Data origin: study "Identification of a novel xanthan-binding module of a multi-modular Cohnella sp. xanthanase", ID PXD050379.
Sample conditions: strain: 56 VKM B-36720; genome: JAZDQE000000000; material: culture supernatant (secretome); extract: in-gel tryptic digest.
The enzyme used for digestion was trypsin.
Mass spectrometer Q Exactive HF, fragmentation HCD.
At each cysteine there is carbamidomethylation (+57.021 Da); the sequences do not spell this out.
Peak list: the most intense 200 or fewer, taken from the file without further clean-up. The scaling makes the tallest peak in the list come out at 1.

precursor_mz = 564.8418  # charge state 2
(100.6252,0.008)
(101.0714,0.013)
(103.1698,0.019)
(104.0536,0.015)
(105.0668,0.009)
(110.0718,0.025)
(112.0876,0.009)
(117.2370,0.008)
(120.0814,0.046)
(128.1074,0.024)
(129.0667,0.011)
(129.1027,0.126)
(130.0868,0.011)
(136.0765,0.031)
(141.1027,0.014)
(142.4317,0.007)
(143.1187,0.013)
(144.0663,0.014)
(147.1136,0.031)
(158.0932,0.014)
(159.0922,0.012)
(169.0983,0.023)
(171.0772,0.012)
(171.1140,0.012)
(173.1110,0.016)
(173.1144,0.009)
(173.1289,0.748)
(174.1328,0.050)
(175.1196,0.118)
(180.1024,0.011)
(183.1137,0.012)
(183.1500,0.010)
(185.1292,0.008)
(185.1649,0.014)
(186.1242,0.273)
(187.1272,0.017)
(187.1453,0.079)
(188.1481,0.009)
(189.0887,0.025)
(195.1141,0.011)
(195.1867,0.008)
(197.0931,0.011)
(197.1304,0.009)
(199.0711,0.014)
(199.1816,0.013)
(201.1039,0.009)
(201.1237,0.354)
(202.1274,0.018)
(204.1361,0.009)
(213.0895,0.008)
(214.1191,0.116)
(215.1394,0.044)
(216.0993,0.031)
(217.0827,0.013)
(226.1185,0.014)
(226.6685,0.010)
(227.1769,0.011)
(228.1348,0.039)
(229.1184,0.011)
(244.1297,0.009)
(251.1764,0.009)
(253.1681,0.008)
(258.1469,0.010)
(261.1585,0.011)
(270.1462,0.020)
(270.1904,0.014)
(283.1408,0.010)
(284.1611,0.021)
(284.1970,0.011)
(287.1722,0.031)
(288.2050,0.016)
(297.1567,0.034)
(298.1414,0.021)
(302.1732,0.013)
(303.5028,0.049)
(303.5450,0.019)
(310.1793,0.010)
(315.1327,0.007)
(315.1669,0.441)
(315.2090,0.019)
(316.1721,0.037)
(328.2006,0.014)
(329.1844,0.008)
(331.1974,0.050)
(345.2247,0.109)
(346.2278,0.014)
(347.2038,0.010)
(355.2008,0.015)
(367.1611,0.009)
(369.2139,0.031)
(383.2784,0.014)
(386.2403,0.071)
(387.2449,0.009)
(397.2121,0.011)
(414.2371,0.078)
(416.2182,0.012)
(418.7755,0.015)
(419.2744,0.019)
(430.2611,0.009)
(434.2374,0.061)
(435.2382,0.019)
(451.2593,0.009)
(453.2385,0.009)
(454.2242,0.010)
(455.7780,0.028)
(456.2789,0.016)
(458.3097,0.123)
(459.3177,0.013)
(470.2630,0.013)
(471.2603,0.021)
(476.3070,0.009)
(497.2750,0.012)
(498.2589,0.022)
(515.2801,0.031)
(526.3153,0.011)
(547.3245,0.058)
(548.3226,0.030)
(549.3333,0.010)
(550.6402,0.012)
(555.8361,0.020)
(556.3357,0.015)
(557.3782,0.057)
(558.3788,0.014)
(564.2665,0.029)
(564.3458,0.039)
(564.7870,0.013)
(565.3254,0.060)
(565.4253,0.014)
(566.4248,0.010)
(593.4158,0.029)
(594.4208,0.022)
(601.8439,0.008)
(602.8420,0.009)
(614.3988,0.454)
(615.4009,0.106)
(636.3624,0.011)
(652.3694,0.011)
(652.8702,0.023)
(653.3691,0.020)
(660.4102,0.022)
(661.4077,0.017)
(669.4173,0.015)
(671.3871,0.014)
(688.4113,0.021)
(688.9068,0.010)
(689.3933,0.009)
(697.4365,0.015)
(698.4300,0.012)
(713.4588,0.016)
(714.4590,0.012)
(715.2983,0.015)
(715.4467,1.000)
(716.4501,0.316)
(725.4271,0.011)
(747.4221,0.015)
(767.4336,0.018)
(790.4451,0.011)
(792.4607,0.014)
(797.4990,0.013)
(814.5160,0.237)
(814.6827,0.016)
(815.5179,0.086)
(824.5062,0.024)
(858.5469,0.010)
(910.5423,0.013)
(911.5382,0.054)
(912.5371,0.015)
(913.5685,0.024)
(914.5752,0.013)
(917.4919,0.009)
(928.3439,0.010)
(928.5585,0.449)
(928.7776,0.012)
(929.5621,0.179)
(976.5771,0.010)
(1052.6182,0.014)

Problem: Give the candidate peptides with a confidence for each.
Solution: SLNVTGVLGLR (0.99)

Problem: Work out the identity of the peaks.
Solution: y7 715.45, a2 173.13, y6 614.40, y9 928.56, b3 315.17, b2 201.12, y7 isotope 716.45, int NV-CO 186.12, y8 814.52, y9 isotope 929.56, y4 458.31, y1 175.12, int NV 214.12, y3 345.22, y6 isotope 615.40, y8 isotope 815.52, b4 414.24, a4 386.24, y5 557.38, y9-NH3 911.54, a2 isotope 174.13, int LN 228.13, b3 isotope 316.17, b3-H2O 297.16, a3 287.17, b5 515.28, y9-H2O²⁺ 455.78, b5-NH3 498.26, b3-NH3 298.14, prec-H2O²⁺ 555.84, b2 isotope 202.13, b8-NH3 767.43, int NV-CO isotope 187.13, y2 288.21, y9-H2O²⁺ isotope 456.28, y9-NH3 isotope 912.54, y7-H2O 697.44, prec-H2O²⁺ isotope 556.34, y3-NH3 328.20, y1-NH3 158.09, y5 isotope 558.38, y3 isotope 346.23, y2-H2O 270.19, y9-H2O 910.54, y4 isotope 459.32, int LG-CO 143.12, int LG 171.11, b2-H2O 183.11, b5-H2O 497.28, int LGL 284.20, b4-NH3 397.21, int VTG 258.15, a4 isotope 387.24, immonium R-NH3 112.09

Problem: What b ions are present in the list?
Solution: b2, b3, b4 and b5.

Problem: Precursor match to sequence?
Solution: Expected m/z 564.8404; deviation +2.5 ppm.